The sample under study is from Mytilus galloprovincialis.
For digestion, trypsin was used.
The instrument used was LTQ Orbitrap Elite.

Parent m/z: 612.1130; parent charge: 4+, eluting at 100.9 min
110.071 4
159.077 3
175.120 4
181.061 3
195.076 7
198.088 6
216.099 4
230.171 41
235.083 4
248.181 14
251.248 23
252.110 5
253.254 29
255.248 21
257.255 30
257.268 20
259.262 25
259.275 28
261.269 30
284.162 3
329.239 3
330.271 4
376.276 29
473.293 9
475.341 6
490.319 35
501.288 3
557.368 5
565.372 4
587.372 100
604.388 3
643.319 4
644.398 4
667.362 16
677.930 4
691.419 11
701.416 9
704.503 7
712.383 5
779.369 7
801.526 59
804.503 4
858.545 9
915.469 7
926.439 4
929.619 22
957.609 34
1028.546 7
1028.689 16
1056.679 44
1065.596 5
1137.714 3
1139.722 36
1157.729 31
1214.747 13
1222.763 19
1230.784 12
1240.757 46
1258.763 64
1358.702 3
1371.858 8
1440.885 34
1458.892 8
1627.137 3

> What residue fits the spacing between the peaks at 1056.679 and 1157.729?
It works out to 101.050, which fits threonine (T) (residue mass 101.048).

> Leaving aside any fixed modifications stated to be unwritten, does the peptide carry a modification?
Yes, the following: a TMT 6/10/11-plex tag on the N-terminus, a TMT 6/10/11-plex tag on K2, deamidation on N3 and a TMT 6/10/11-plex tag on K17.

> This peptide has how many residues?
17 residues.

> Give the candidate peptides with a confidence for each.
[+229.1629]-VK[+229.1629]N[+0.9840]GVVTTISANTNPNK[+229.1629] [99%]

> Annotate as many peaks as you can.
159.077: internal SA
198.088: internal NT-H2O
216.099: internal NT
230.171: cleaved tag
329.239: b1
376.276: y1
473.293: y2-NH3
490.319: y2
587.372: y3
677.930: b9-NH3^2+
701.416: y4
801.526: b3
858.545: b4
929.619: a5
957.609: b5
1028.689: a6
1056.679: b6
1139.722: b7-H2O
1157.729: b7
1240.757: b8-H2O
1371.858: b9
1440.885: b10-H2O
1458.892: b10

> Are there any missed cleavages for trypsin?
Missed sites: 1, after K2.

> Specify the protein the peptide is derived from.
Hemicentin (MGAL_10B047027, A0A8B6FU41), residues 1380 to 1396.